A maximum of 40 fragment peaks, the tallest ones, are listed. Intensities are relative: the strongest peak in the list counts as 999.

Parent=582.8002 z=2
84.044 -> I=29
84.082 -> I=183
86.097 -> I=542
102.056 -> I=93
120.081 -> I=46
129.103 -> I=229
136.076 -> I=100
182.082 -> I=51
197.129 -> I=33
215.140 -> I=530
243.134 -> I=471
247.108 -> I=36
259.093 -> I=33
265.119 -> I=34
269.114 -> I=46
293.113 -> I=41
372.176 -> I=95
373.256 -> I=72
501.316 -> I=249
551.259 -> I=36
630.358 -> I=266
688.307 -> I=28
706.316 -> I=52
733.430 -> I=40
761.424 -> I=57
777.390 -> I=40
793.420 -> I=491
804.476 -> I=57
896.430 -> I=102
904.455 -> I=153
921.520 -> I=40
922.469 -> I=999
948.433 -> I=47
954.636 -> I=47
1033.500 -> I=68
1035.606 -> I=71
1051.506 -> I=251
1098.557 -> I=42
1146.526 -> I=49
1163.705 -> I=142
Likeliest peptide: LEEYEQRVV
P(correct): 99%
Elemental formula: C51H81N13O18
Mass error: +3.1 ppm
Explained intensity: 75%
Bond coverage: 6 of 8
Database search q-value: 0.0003
Protein match: Microtubule-actin cross-linking factor 1, isoforms 1/2/3/4/5 (MACF1, Q9UPN3)
Species: Homo sapiens
Measured neutral mass: 1163.586 Da
Annotated peaks:
373.256,y3
501.316,y4
630.358,y5
793.420,y6
922.469,y7
1051.506,y8
243.134,b2
372.176,b3
904.455,y7-H2O
1033.500,y8-H2O
215.140,a2
259.093,int(EE)
265.119,int(EY-CO)
293.113,int(EY)
84.044,immonium E-H2O
86.097,immonium L/I
102.056,immonium E
136.076,immonium Y

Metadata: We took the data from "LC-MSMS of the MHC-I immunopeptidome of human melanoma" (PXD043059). Origin (species): Homo sapiens. Conditions of this sample: extract: MHC class I immunoprecipitated peptides. Undigested sample; no protease applied. These spectra were measured on orbitrap.